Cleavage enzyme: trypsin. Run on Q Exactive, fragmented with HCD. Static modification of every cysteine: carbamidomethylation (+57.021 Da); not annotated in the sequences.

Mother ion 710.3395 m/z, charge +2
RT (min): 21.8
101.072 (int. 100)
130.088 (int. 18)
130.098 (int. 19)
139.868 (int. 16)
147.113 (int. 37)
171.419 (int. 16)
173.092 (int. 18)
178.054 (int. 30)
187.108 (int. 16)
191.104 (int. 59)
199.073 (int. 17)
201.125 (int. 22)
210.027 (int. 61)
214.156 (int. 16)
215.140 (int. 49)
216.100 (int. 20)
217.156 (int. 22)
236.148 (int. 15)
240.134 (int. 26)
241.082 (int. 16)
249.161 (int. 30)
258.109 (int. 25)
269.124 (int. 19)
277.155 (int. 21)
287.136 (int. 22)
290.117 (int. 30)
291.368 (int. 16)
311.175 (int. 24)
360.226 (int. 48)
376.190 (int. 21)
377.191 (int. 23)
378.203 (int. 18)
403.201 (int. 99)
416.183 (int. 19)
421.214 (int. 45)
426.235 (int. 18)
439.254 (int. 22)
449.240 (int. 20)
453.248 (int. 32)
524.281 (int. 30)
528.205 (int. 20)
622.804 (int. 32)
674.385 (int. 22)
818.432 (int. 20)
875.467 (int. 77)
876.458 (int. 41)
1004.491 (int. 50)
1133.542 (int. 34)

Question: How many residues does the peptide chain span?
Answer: It has 14 residues.

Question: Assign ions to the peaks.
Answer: y1 = 147.113 | y3 = 360.226 | y6 = 674.385 | y8 = 818.432 | y9 = 875.467 | y10 = 1004.491 | y11 = 1133.542 | b3 = 287.136 | b4 = 416.183 | y1-NH3 = 130.088 | b3-H2O = 269.124 | imm(Q) = 101.072

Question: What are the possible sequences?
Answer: ASQEEGGSSNINVK, 0.99